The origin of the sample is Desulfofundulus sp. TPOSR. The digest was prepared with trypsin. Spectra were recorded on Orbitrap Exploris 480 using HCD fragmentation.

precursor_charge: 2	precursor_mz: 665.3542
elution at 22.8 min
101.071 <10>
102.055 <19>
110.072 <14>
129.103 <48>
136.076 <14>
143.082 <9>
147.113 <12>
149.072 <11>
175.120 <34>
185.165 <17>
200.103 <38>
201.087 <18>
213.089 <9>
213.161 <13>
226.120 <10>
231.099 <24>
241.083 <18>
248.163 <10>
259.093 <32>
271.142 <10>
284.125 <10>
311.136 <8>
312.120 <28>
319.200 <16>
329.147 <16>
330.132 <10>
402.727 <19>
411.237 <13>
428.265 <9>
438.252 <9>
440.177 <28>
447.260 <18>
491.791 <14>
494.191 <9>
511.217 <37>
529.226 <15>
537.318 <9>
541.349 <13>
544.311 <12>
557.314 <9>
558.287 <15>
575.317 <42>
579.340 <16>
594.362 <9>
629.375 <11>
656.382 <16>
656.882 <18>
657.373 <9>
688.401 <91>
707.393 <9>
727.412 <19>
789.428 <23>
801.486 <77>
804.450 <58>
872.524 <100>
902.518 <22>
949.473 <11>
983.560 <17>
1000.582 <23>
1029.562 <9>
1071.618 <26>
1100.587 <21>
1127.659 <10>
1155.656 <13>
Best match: EEAQAIIQQATK, probability 0.99
Mods: none
Precursor mass error: +0.2 ppm
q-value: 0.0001
Protein match: ATP synthase subunit b (atpF, A0A1M6HP03)
Precursor neutral mass: 1328.694 Da
Residues whose order the peaks leave open: none
Peak labels:
* 101.071 = immonium Q
* 102.055 = a1+
* 129.103 = y1-H2O+
* 147.113 = y1+
* 200.103 = int. AQ
* 201.087 = int. EA
* 231.099 = a2+
* 241.083 = b2-H2O+
* 248.163 = y2+
* 259.093 = b2+
* 271.142 = int. AQA
* 311.136 = int. EAQ-H2O
* 312.120 = b3-H2O+
* 319.200 = y3+
* 329.147 = int. EAQ
* 330.132 = b3+
* 440.177 = b4-H2O+
* 447.260 = y4+
* 491.791 = y9-H2O++
* 511.217 = b5-H2O+
* 529.226 = b5+
* 558.287 = y5-NH3+
* 575.317 = y5+
* 688.401 = y6+
* 801.486 = y7+
* 872.524 = y8+
* 983.560 = y9-NH3+
* 1000.582 = y9+
* 1071.618 = y10+
Likely also present: VLAYRGEIPGVR, 2+, precursor 665.39. Ions: y1+ 175.120, b2+ 213.161, y4+ 428.265, y5+ 541.349, y7+ 727.412, b7+ 789.428, b8+ 902.518, b11+ 1155.656